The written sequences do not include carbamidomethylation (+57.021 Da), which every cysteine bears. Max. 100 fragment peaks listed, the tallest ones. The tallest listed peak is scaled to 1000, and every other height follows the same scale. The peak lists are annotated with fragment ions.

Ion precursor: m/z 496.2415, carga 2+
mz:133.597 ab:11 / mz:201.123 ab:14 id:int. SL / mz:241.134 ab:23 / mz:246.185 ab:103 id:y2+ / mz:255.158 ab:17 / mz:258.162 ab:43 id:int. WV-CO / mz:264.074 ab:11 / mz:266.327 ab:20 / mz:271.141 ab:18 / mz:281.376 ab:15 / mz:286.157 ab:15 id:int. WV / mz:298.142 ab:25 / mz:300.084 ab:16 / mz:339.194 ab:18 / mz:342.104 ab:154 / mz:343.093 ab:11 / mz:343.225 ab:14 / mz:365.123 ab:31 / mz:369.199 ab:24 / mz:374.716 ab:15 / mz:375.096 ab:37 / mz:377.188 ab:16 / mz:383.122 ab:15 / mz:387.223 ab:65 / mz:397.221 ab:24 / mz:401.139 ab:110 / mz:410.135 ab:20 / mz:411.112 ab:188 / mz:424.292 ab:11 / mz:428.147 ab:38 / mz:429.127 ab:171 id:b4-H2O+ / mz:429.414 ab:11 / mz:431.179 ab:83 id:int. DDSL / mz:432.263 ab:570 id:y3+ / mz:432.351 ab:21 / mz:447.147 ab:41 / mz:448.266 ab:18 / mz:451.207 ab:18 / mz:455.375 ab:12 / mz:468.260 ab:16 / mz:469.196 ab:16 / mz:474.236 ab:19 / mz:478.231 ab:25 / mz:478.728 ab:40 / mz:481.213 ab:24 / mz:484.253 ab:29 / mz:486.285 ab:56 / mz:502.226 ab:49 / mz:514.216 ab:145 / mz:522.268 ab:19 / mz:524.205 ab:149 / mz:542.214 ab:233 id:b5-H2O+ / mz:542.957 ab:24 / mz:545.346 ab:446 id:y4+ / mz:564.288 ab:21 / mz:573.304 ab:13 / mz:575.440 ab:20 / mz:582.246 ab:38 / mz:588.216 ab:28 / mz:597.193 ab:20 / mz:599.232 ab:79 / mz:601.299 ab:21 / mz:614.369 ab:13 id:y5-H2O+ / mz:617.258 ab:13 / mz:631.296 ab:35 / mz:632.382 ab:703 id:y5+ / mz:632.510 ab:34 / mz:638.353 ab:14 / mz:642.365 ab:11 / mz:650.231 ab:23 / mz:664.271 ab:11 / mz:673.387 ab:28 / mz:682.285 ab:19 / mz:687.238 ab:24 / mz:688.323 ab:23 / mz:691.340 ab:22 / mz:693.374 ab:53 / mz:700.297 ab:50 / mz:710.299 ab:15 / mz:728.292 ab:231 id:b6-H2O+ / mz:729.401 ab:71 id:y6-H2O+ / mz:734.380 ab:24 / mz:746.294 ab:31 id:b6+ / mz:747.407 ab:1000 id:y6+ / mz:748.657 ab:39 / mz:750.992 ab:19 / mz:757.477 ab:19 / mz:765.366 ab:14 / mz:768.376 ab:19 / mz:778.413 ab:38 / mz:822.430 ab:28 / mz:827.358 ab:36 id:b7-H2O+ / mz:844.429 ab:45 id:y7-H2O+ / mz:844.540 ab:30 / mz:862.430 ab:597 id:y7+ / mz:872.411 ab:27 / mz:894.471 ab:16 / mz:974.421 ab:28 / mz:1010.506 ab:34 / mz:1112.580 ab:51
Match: EDDSLWVK - very high
Mods: none | Formula: C44H66N10O16 | Precursor error: +2.6 ppm | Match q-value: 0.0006 | Residues whose order the peaks leave open: V7-K8

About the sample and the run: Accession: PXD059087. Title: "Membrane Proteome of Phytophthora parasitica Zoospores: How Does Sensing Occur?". Organism(s): Phytophthora nicotianae. The protein sample was treated with trypsin for digestion. Analysis was carried out on timsTOF Pro.